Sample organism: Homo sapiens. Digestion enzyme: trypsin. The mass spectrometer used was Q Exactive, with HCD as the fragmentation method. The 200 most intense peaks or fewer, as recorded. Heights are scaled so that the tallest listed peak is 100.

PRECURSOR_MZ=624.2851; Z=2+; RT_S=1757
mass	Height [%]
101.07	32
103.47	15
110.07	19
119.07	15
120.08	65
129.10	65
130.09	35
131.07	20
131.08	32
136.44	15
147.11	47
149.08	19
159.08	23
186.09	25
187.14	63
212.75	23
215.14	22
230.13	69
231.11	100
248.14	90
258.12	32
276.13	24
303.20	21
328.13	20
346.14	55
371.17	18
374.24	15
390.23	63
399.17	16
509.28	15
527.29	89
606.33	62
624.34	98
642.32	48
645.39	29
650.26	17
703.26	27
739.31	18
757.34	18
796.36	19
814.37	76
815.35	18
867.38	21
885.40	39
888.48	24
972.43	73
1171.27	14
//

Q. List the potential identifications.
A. QFSAGDN(deam)HSGVK (secure)

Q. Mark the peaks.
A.
147.11 y(1)
303.20 y(3)
390.23 y(4)
527.29 y(5)
642.32 y(6)
757.34 y(7)
814.37 y(8)
885.40 y(9)
972.43 y(10)
276.13 b(2)
129.10 y(1)-H2O
130.09 y(1)-NH3
509.28 y(5)-H2O
796.36 y(8)-H2O
258.12 b(2)-H2O
346.14 b(3)-NH3
703.26 b(7)-H2O
101.07 a(1)
248.14 a(2)
131.08 int(SA-CO)
159.08 int(SA)
110.07 immonium H
120.08 immonium F

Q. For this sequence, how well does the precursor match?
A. Against the calculated m/z of 624.2862, the error is -1.7 ppm.

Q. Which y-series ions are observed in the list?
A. y1, y3, y4, y5, y6, y7, y8, y9 and y10.

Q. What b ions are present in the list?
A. b2.

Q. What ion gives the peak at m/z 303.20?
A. Identity of m/z 303.20: y(3) - the last 3 residues (GVK), charge 1+.